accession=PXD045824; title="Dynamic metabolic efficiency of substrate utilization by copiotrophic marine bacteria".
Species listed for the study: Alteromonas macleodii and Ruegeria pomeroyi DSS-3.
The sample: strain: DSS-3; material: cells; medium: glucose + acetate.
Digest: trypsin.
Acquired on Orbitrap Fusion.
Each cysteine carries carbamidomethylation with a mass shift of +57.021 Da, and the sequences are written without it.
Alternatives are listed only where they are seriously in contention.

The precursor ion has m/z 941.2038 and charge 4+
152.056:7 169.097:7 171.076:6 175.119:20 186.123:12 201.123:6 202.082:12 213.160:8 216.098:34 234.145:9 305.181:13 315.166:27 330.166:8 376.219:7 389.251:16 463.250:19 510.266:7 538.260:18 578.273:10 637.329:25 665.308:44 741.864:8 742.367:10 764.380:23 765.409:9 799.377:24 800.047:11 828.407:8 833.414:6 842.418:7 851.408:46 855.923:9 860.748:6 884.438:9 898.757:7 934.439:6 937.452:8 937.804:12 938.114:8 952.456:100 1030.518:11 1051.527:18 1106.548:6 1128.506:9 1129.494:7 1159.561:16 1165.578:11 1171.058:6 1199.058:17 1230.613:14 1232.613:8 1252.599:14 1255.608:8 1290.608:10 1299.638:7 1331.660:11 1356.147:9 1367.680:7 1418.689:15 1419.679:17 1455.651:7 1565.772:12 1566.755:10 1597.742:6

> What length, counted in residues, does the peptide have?
It has 37 residues.

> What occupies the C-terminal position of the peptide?
Lysine, symbol K.

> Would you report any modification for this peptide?
The answer is no.

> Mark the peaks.
y2 234.145, y3 305.181, y4 376.219, y5 463.250, y6 578.273, y7 665.308, y8 764.380, y9 851.408, y10 952.456, y11 1051.527, y13 1252.599, b3 330.166, b5 538.260, b6 637.329, b14 2+ 741.864, b15 1597.742, b15 2+ 799.377, b16 2+ 855.923, b17 2+ 884.438, b23 2+ 1199.058, b24 2+ 1255.608, b26 2+ 1356.147, b27 3+ 937.452, y10-H2O 934.439, b25-NH3 2+ 1290.608, a5 510.266, int. GK 186.123, int. LS 201.123, int. SN 202.082, int. KGE 315.166, b14 2+ 13C 742.367

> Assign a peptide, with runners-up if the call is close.
TDLAHVKPEGATFDDIGKGEEEGLSNVTSVSDSAASK (very high)

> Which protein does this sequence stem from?
Vitamin B12-dependent ribonucleotide reductase (nrdJ, Q5LRJ1, Ruegeria pomeroyi), residues 1072 to 1108.

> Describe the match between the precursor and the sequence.
Calc. m/z 941.2052, error -1.4 ppm.